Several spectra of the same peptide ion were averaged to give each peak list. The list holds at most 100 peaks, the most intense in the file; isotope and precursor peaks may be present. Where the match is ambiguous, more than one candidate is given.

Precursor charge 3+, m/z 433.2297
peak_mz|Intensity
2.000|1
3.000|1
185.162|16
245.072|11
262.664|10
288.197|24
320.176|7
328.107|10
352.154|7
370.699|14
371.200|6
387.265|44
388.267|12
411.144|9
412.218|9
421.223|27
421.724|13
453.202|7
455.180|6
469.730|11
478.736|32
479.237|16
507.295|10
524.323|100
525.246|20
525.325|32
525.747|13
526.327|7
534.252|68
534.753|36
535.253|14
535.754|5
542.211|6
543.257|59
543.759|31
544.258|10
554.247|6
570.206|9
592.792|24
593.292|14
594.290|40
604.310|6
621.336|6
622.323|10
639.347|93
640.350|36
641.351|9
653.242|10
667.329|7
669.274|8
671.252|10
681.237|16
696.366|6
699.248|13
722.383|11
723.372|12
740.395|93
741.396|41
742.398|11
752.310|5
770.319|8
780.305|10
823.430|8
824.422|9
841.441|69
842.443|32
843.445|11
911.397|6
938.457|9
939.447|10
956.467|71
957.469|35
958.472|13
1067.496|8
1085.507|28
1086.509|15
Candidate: LVEDTTDHVLR, 99%
Formula: C55H92N16O20
Explained intensity: 86%
Bond coverage: 9 of 10
Order not fixed by the main ion series: L10-R11
Ions assigned: y2 at 288.197, y3 at 387.265, y4 at 524.323, y4²⁺ at 262.664, y5 at 639.347, y5²⁺ at 320.176, y6 at 740.395, y6²⁺ at 370.699, y7 at 841.441, y7²⁺ at 421.223, y8 at 956.467, y8²⁺ at 478.736, y9 at 1085.507, y9²⁺ at 543.257, y10²⁺ at 592.792, b8 at 911.397, y4-NH3 at 507.295, y5-H2O at 621.336, y5-NH3 at 622.323, y6-H2O at 722.383, y6-NH3 at 723.372, y7-H2O at 823.430, y7-NH3 at 824.422, y7-H2O²⁺ at 412.218, y8-H2O at 938.457, y8-NH3 at 939.447, y8-H2O²⁺ at 469.730, y9-H2O at 1067.496, y9-H2O²⁺ at 534.252, a2 at 185.162, int ED at 245.072, int DHV at 352.154, int TDHV at 453.202, int TTDH at 455.180, y6²⁺ iso1 at 371.200, y3 iso1 at 388.267, y7²⁺ iso1 at 421.724, y8²⁺ iso1 at 479.237, y4 iso1 at 525.325, y4 iso2 at 526.327, y9-H2O²⁺ iso1 at 534.753, y9-H2O²⁺ iso2 at 535.253, y9-H2O²⁺ iso3 at 535.754, y9²⁺ iso1 at 543.759, y9²⁺ iso2 at 544.258, y10²⁺ iso1 at 593.292, y5 iso1 at 640.350, y5 iso2 at 641.351, y6 iso1 at 741.396, y6 iso2 at 742.398, y7 iso1 at 842.443, y7 iso2 at 843.445, y8 iso1 at 957.469, y8 iso2 at 958.472, y9 iso1 at 1086.509

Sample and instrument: Species sampled: Zea mays. Fragmented using CID.